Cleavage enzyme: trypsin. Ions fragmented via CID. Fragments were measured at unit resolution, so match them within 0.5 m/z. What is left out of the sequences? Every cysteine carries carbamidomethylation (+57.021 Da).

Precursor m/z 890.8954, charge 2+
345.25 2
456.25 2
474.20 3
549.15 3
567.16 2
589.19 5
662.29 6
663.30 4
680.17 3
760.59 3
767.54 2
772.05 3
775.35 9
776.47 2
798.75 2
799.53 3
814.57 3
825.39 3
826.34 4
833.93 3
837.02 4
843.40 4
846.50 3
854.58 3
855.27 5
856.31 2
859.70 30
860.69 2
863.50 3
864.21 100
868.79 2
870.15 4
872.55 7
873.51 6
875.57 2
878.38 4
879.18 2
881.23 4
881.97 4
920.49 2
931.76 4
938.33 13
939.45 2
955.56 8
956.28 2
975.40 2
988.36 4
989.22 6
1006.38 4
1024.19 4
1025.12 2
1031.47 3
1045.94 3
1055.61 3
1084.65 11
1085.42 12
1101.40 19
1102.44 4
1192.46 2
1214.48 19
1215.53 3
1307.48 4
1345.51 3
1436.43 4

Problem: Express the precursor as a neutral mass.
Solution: 1779.776 Da, where the mass equals 2 times (m/z − 1.00728).

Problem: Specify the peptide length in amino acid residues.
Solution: Its length is 14 residues.

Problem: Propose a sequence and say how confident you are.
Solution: GYNTMLYYWDEPTK
ID confidence: 99%
Alternatives: none in contention

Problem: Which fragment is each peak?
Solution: y3 = 345.25 | y4-18 = 456.25 | y4 = 474.20 | b5-18 = 549.15 | b5 = 567.16 | y5 = 589.19 | b6-18 = 662.29 | b6 = 680.17 | y6 = 775.35 | y6 13C = 776.47 | b7-17 = 826.34 | b7 = 843.40 | y7 = 938.33 | y7 13C = 939.45 | b8-18 = 988.36 | b8 = 1006.38 | y8 = 1101.40 | y8 13C = 1102.44 | b9 = 1192.46 | y9 = 1214.48 | y9 13C = 1215.53 | b10 = 1307.48 | y10 = 1345.51 | b11 = 1436.43

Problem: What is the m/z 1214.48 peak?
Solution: The peak at m/z 1214.48 is the ion y9, which here means the last 9 residues (LYYWDEPTK), charge 1+.

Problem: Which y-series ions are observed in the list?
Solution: y3, y4, y5, y6, y7, y8, y9 and y10.

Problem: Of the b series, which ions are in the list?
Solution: b5, b6, b7, b8, b9, b10 and b11.

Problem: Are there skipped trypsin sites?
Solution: No site was missed.